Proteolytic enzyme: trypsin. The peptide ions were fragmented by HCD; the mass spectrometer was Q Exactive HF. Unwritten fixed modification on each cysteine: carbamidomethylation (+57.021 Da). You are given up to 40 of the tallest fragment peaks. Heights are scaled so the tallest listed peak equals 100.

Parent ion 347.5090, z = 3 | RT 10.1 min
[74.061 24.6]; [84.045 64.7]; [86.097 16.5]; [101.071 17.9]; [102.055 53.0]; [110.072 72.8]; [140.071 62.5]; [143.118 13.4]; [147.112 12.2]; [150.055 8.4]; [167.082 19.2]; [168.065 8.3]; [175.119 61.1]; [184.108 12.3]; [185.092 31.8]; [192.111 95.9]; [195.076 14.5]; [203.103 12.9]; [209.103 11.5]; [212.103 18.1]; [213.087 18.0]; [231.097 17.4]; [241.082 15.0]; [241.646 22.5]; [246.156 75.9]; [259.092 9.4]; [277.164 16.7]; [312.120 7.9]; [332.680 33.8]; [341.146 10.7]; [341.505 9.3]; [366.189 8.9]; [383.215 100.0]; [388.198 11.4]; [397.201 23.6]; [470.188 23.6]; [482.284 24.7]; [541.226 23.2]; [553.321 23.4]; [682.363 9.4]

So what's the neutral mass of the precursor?
1039.505 Da, calculated as (m/z − 1.00728) × 3.

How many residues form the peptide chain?
Peptide length = 9 residues.

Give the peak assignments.
y3	383.215
y3++	192.111
y2	246.156
imm(H)	110.072
imm(E-H2O)	84.045
y1	175.119
imm(E)	102.055
y6-H2O++	332.680
y4	482.284
imm(T)	74.061
y7-H2O++	397.201
b4-H2O	470.188
y5	553.321
b5-H2O	541.226
y4++	241.646
b2-H2O	212.103
b2-NH3	213.087
a1	101.071
internal TE	231.097
y5++	277.164
internal EE-H2O	241.082
internal TE-CO	203.103
internal HA	209.103
b3-H2O	341.146
y6	682.363
internal EE	259.092
p-H2O+++	341.505
y3-NH3	366.189

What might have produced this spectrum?
QTEEAVHAR
Certainty: firm